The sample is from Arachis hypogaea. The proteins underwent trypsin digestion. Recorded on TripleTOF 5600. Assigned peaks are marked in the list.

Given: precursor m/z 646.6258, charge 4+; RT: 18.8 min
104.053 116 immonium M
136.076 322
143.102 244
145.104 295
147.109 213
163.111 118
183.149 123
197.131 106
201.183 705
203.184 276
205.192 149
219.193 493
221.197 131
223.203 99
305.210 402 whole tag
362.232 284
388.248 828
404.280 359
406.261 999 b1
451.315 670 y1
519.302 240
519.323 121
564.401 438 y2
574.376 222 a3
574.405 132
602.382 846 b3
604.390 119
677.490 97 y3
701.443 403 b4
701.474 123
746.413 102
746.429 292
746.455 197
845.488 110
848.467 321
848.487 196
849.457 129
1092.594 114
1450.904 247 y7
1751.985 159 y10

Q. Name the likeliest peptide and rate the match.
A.
1. [iTRAQ8plex]-TPVVMGDEPDK[iTRAQ8plex]EILK[iTRAQ8plex] (0.99)